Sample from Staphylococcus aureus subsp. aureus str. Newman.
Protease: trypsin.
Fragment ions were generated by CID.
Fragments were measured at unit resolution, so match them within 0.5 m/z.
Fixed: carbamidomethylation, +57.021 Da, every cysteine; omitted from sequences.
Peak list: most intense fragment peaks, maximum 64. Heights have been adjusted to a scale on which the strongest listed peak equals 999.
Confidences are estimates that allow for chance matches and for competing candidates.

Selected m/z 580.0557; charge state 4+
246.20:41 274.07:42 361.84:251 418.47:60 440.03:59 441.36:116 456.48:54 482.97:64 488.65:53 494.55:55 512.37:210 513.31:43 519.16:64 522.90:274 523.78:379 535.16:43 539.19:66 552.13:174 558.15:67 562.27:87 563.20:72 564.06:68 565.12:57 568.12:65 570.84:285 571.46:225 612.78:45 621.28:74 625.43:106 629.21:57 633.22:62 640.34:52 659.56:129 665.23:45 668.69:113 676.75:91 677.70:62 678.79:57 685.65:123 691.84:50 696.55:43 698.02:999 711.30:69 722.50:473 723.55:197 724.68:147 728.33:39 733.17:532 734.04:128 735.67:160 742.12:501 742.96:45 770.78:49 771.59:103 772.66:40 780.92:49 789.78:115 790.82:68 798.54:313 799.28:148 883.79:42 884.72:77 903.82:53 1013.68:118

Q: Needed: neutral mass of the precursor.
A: Applying (m/z − 1.00728) × 4 yields 2316.194 Da.

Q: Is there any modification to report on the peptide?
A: Negative.

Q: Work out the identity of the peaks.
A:
mz,ion
441.36,y3
512.37,y4
625.43,y5
722.50,y6
361.84,y6 2+
770.78,y14 2+
698.02,y19 3+
735.67,y20 3+
798.54,b15 2+
659.56,b13-H2O 2+
789.78,b15-H2O 2+
668.69,b13 2+ or y12-H2O 2+
733.17,b14-H2O 2+ or y13-H2O 2+
742.12,y13 2+ or b14 2+
513.31,y4 isotope
723.55,y6 isotope

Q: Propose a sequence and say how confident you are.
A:
* IIGHNDKGELNGSFLPLAHER	secure, 99%

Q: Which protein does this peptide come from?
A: Conserved virulence factor B (cvfB, Q99U93), residues 205 to 225.

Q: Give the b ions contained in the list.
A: b15.